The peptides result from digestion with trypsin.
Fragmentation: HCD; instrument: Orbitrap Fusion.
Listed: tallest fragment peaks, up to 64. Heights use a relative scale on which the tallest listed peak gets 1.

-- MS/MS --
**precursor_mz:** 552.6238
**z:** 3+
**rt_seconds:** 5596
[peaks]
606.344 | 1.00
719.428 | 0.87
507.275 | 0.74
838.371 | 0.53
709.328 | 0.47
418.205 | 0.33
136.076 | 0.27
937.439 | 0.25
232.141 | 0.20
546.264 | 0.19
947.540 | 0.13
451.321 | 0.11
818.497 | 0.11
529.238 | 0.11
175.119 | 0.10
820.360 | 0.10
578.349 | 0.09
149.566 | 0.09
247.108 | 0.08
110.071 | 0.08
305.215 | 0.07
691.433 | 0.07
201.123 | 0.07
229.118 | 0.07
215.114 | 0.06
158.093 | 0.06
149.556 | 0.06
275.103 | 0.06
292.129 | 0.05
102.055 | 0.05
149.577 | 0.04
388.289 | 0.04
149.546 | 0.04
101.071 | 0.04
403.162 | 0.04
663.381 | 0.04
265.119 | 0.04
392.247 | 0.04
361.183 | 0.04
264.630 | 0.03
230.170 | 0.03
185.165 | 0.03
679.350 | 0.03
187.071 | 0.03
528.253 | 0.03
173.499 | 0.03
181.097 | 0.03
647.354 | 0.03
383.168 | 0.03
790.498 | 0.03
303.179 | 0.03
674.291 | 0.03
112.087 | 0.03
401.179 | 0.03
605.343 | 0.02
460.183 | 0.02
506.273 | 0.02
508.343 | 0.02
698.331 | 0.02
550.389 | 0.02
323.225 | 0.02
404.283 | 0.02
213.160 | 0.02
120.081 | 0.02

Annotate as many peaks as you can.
[(175.12, "y1"), (232.14, "y2"), (361.18, "y3"), (181.10, "y3^2"), (418.21, "y4"), (546.26, "y5"), (709.33, "y6"), (838.37, "y7"), (937.44, "y8"), (392.25, "b1"), (507.28, "b2"), (606.34, "b3"), (719.43, "b4"), (818.50, "b5"), (947.54, "b6"), (158.09, "y1-NH3"), (215.11, "y2-NH3"), (401.18, "y4-NH3"), (528.25, "y5-H2O"), (529.24, "y5-NH3"), (264.63, "y5-H2O^2"), (265.12, "y5-NH3^2"), (820.36, "y7-H2O"), (578.35, "a3"), (691.43, "a4"), (790.50, "a5"), (185.17, "VL-CO internal"), (187.07, "GE internal"), (201.12, "VE-CO internal"), (213.16, "VL internal"), (229.12, "VE internal"), (292.13, "YQ internal"), (101.07, "imm(Q)"), (102.06, "imm(E)"), (112.09, "imm(R-NH3)"), (136.08, "imm(Y)"), (305.22, "whole tag")]

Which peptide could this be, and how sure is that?
[TMTpro]-SDVLVEYQGEGR, firm

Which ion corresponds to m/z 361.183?
m/z: 361.183 | Ion: y3 | Description: the last 3 residues (EGR), charge 1+

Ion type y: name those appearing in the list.
y1, y2, y3, y4, y5, y6, y7 and y8.